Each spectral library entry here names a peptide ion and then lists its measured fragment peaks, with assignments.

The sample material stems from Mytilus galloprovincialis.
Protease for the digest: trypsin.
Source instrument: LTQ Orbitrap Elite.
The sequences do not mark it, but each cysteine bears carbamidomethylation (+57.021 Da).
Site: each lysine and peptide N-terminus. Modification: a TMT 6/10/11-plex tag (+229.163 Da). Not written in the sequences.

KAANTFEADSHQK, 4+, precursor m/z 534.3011
102.055 / 5 (immonium E)
110.071 / 100 (immonium H)
120.080 / 27 (immonium F)
155.093 / 6
179.092 / 5
197.103 / 13 (internal SH-CO)
208.071 / 4
221.128 / 6 (internal TF-CO)
225.098 / 18 (internal SH)
230.170 / 52 (cleaved tag)
249.123 / 5 (internal TF)
251.247 / 39
253.241 / 37
253.254 / 38
255.260 / 42
259.261 / 55
259.274 / 38
261.268 / 51
277.117 / 4 (internal FE)
330.269 / 4
364.715 / 6 (y4++)
376.275 / 57 (y1+)
430.300 / 5
486.323 / 7 (y2-H2O+)
487.306 / 25 (y2-NH3+)
504.333 / 97 (y2+)
559.432 / 10 (a1+)
587.427 / 10 (b1+)
606.352 / 14
630.468 / 10 (a2+)
641.392 / 38 (y3+)
658.463 / 10 (b2+)
686.418 / 4
701.503 / 8 (a3+)
703.388 / 3
728.423 / 8 (y4+)
729.498 / 17 (b3+)
746.525 / 3
787.466 / 4
815.546 / 14 (a4+)
843.458 / 6 (y5+)
843.542 / 57 (b4+)
900.565 / 10
914.487 / 3 (y6+)
916.591 / 50 (a5+)
926.582 / 9 (b5-H2O+)
944.590 / 91 (b5+)
1047.637 / 4
1063.662 / 36 (a6+)
1064.571 / 4
1073.648 / 5 (b6-H2O+)
1091.658 / 43 (b6+)
1192.707 / 24 (a7+)
1220.692 / 72 (b7+)
1248.639 / 5
1250.629 / 4
1263.744 / 4 (a8+)
1291.739 / 14 (b8+)
1334.784 / 5
1388.752 / 6 (b9-H2O+)
1406.756 / 64 (b9+)
1465.806 / 4 (a10+)
1475.783 / 9 (b10-H2O+)
1493.796 / 8 (b10+)
Confidence: 0.99

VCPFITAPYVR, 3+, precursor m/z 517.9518
110.070 / 17
111.688 / 8
117.380 / 8
120.080 / 22 (immonium F)
120.161 / 8
136.075 / 13 (immonium Y)
145.096 / 8
158.348 / 8
161.830 / 9
168.410 / 8
175.117 / 21 (y1+)
181.725 / 8
201.006 / 8
212.495 / 8
217.132 / 10
223.090 / 8
230.169 / 50 (cleaved tag)
233.127 / 9
251.246 / 15
253.239 / 10
253.253 / 20
255.188 / 8
255.247 / 14
257.254 / 19
257.266 / 14
259.261 / 15
259.272 / 17
261.122 / 19
261.267 / 26
291.911 / 8
310.416 / 8
329.236 / 34 (b1+)
341.710 / 9
346.263 / 17
449.103 / 11
463.176 / 11
476.305 / 14
489.266 / 100 (b2+)
491.804 / 10
494.111 / 10
498.325 / 9
531.277 / 13
532.554 / 11
534.300 / 33 (y4+)
568.894 / 10
577.724 / 14
603.438 / 10
606.999 / 13
612.018 / 14
670.443 / 11
673.508 / 13
705.390 / 31 (a4+)
706.382 / 32 (y6+)
710.463 / 11
733.383 / 35 (b4+)
819.470 / 12 (y7+)
855.224 / 13
992.653 / 15
1056.618 / 16
1171.577 / 15
1307.066 / 16
1419.969 / 17
1426.392 / 20
1430.255 / 16
Confidence: 0.98

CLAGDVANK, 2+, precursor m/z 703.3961
110.071 / 5
132.141 / 2
173.149 / 5
175.118 / 2
175.156 / 2
176.159 / 7
186.152 / 5
188.159 / 11
229.166 / 3
230.169 / 100 (cleaved tag)
232.075 / 2
244.092 / 2 (internal AGD)
246.127 / 2
248.180 / 8
253.241 / 52
253.253 / 57
255.248 / 82
255.260 / 77
257.267 / 86
259.261 / 90
259.274 / 86
261.268 / 99
299.191 / 2
313.243 / 5
315.165 / 3
315.258 / 2
330.269 / 3
343.253 / 2
345.157 / 2
357.174 / 2 (internal LAGD)
362.205 / 33 (a1+)
376.275 / 14 (y1+)
390.200 / 48 (b1+)
404.229 / 3
473.289 / 2 (y2-NH3+)
475.287 / 13 (a2+)
490.317 / 15 (y2+)
503.282 / 17 (b2+)
546.327 / 4 (a3+)
561.354 / 16 (y3+)
574.321 / 15 (b3+)
631.341 / 5 (b4+)
660.422 / 14 (y4+)
674.382 / 4
746.368 / 61 (b5+)
775.443 / 3 (y5+)
817.442 / 6 (a6+)
832.471 / 11 (y6+)
845.435 / 15 (b6+)
886.463 / 5
888.472 / 2
903.509 / 8 (y7+)
916.475 / 9 (b7+)
1016.585 / 7 (y8+)
1030.516 / 5 (b8+)
1031.496 / 6
1048.521 / 4
1062.042 / 2
1247.656 / 10
1248.659 / 29
1250.661 / 9
1252.644 / 3
1308.288 / 2
1405.774 / 17 (precursor+)
Confidence: 0.99

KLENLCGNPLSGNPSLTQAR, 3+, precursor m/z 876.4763
173.148 / 5
175.118 / 14 (y1+)
176.158 / 7
183.148 / 12
188.158 / 7
211.142 / 5
230.168 / 98 (cleaved tag)
248.180 / 9
251.246 / 77
253.240 / 61
253.252 / 69
257.253 / 81
257.266 / 76
259.260 / 80
259.273 / 100
290.079 / 5
313.242 / 5
315.174 / 5
330.267 / 5
365.235 / 5
376.273 / 7
386.257 / 5
415.279 / 5 (b3++)
472.299 / 17 (b4++)
528.840 / 5 (b5++)
559.428 / 9 (a1+)
575.820 / 5
587.425 / 12 (b1+)
590.323 / 6
603.394 / 5
608.853 / 6 (b6++)
671.875 / 5
675.371 / 7 (y6+)
680.889 / 5
694.385 / 17 (b8++)
755.397 / 6 (y7-NH3+)
772.426 / 40 (y7+)
829.546 / 8 (b3+)
844.963 / 7
860.478 / 38
886.465 / 6 (y8+)
943.485 / 22 (y9+)
943.585 / 14 (b4+)
1028.678 / 13 (a5+)
1030.516 / 64 (y10+)
1056.660 / 6 (b5+)
1143.594 / 12 (y11+)
1188.702 / 13
1230.638 / 5
1240.655 / 25 (y12+)
1273.711 / 10 (b7+)
1274.180 / 4
1290.738 / 6
1307.670 / 10
1387.753 / 18 (b8+)
1411.708 / 16 (y14+)
1530.775 / 6
1553.698 / 4
1571.724 / 5 (y15+)
1618.918 / 4
1772.273 / 4
1829.524 / 4
1926.399 / 5
1971.382 / 7
Confidence: 0.99

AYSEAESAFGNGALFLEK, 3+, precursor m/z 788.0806
102.054 / 13 (immonium E)
110.071 / 17
115.863 / 9
120.080 / 64 (immonium F)
136.075 / 10 (immonium Y)
181.059 / 8
188.159 / 7
199.107 / 12
227.102 / 11
230.170 / 65 (cleaved tag)
248.181 / 47
251.247 / 62
253.254 / 56
255.261 / 51
257.255 / 48
257.267 / 45
259.274 / 100
270.108 / 10
272.171 / 18
356.143 / 12
359.212 / 26
376.275 / 41 (y1+)
391.438 / 8
430.284 / 16
458.279 / 34
464.268 / 7 (b2+)
505.318 / 29 (y2+)
507.312 / 10
551.299 / 12 (b3+)
572.323 / 97
618.398 / 29 (y3+)
630.826 / 8
657.410 / 16
668.377 / 13
673.406 / 9
680.344 / 34 (b4+)
685.406 / 48
712.173 / 8
732.895 / 8 (y12-H2O++)
735.427 / 11
743.403 / 9
751.382 / 40 (b5+)
765.466 / 19 (y4+)
773.844 / 8
804.548 / 8
878.092 / 8
878.549 / 15 (y5+)
880.419 / 23 (b6+)
887.097 / 8
894.473 / 10
911.487 / 9
913.340 / 7
917.136 / 10
931.522 / 8
949.441 / 15 (b7-H2O+)
1038.488 / 20 (b8+)
1109.851 / 13
1207.186 / 10
1242.470 / 9
1542.145 / 10
1565.091 / 11
1816.688 / 15
1859.247 / 17
1904.394 / 17
Confidence: 0.99